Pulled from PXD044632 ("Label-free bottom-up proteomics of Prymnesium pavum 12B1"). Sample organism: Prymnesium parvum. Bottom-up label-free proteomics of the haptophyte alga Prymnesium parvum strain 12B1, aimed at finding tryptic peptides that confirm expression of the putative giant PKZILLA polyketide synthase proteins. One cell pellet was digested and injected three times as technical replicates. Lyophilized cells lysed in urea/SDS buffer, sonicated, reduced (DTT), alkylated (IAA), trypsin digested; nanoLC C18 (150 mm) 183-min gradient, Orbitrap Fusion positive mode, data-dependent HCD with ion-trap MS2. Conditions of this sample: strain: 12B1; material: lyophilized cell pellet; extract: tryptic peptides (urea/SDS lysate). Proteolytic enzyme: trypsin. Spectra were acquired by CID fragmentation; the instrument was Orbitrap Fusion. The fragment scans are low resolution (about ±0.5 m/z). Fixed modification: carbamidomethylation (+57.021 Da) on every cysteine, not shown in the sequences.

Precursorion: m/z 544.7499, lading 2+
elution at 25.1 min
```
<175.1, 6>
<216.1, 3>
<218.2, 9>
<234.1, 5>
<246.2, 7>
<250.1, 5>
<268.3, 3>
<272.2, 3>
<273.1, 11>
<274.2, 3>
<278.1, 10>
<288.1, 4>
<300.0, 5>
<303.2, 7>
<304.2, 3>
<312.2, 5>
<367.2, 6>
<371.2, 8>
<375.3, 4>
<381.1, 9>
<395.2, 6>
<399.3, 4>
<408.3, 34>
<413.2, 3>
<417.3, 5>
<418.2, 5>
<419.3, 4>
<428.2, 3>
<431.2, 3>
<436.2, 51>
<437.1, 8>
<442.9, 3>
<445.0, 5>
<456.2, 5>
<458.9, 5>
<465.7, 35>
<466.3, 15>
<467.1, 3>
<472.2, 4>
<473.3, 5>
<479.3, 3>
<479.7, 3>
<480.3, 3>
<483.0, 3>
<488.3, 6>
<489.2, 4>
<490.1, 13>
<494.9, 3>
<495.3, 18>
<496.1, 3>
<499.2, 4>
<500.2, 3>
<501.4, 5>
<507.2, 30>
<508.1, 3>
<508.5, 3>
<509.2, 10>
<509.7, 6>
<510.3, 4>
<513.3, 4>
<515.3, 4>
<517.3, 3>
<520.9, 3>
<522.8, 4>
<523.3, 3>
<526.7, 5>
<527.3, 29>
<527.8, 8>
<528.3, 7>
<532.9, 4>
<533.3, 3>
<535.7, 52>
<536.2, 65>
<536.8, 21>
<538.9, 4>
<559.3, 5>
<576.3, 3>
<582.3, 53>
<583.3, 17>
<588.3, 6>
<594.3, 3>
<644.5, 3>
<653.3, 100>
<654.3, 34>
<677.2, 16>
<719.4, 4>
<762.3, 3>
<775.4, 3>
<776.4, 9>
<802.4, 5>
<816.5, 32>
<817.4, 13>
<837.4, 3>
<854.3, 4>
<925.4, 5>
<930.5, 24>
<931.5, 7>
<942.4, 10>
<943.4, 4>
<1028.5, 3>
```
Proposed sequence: ASNYASNYAK
Chance of being right: 99%
Also possible: none found
Calculated monoisotopic mass: 1087.4934 Da
Error: -7.5 ppm
Intensity explained: 58%
Bonds covered: 9 of 9
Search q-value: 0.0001
From protein: PH domain-containing protein (AB1Y20_015106, A0AB34JZF2)
Organism: Prymnesium parvum
Neutral mass: 1087.485 Da
Residues the ladder does not order: none
Labelled peaks: 218.2 -> y2; 381.1 -> y3; 495.3 -> y4; 582.3 -> y5; 653.3 -> y6; 816.5 -> y7; 930.5 -> y8; 465.7 -> y8^2; 509.2 -> y9^2; 273.1 -> b3; 436.2 -> b4; 507.2 -> b5; 594.3 -> b6; 942.4 -> b9; 490.1 -> b5-NH3; 576.3 -> b6-H2O; 925.4 -> b9-NH3; 408.3 -> a4; 536.2 -> precursor-H2O^2; 437.1 -> b4 13C; 508.1 -> b5 13C; 583.3 -> y5 13C; 654.3 -> y6 13C; 817.4 -> y7 13C; 931.5 -> y8 13C; 943.4 -> b9 13C